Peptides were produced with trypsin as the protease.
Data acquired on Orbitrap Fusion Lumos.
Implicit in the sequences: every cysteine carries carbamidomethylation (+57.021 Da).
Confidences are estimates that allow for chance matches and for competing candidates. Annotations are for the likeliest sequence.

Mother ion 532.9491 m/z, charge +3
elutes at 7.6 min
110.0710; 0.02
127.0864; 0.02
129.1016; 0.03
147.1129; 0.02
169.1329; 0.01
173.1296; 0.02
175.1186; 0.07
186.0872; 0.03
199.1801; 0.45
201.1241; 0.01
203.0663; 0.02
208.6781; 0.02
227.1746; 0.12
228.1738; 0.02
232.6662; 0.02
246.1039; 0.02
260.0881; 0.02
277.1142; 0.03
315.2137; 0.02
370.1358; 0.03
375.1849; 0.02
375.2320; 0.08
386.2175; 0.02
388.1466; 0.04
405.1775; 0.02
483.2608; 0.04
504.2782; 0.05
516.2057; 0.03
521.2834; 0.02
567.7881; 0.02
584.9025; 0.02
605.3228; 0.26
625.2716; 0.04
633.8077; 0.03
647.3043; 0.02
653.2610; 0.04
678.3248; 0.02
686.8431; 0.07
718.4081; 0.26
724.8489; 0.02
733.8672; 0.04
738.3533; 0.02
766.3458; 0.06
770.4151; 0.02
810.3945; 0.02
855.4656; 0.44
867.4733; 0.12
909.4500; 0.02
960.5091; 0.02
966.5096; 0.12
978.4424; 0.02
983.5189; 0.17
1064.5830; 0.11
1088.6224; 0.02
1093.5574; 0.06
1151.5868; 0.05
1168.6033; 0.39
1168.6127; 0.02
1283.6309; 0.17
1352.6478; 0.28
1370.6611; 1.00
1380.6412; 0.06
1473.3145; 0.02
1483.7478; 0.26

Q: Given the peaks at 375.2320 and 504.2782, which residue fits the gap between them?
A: Gap: 129.0462 | Match: glutamate (E) | Residue mass: 129.0426

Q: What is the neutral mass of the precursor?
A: Applying (m/z − 1.00728) × 3 yields 1595.825 Da.

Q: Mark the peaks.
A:
110.0710 immonium H
173.1296 LS-28 internal
175.1186 y1
186.0872 GQ internal
199.1801 a2
201.1241 LS internal
203.0663 SD internal
227.1746 b2
260.0881 SDG internal
375.2320 y3
388.1466 SDGQ internal
483.2608 y8-18^2
504.2782 y4
605.3228 y5
633.8077 y11-17^2
718.4081 y6
733.8672 y13-17^2
855.4656 y7
983.5189 y8
1093.5574 b10
1151.5868 y10-17
1168.6033 y10
1283.6309 y11
1352.6478 y12-18
1370.6611 y12
1483.7478 y13

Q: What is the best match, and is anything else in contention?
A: LLSDGQQHLTESLR [99%]

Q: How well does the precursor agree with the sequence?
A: A theoretical m/z of 532.9495 puts the error at -0.8 ppm.

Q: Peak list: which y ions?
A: y1, y3, y4, y5, y6, y7, y8, y10, y11, y12 and y13.

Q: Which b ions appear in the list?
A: b2 and b10.

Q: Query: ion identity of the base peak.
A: mz=1370.6611; ion=y12; description=the last 12 residues (SDGQQHLTESLR), charge 1+